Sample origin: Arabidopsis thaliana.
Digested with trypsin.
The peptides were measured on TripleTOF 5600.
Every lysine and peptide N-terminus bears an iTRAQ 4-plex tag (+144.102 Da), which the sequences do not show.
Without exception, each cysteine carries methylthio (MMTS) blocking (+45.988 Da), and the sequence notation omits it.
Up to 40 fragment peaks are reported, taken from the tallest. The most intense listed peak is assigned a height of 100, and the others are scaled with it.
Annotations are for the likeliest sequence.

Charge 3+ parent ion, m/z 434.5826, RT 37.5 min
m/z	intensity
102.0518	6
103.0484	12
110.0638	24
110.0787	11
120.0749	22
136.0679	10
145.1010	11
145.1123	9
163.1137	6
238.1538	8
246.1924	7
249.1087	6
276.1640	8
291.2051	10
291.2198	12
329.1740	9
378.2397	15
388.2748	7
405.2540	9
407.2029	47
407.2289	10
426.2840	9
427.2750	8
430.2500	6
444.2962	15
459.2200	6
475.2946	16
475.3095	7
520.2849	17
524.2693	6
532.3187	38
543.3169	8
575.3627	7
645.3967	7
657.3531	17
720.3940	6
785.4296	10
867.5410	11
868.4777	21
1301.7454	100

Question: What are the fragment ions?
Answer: 238.1538 -> y3^2+ | 291.2198 -> y1 | 329.1740 -> b4^2+ | 378.2397 -> y2 | 407.2029 -> b2 | 475.2946 -> y3 | 520.2849 -> b3 | 532.3187 -> y4 | 645.3967 -> y5 | 657.3531 -> b4 | 1301.7454 -> prec

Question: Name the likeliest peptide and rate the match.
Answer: FDIHIGPSK (prob. 0.99)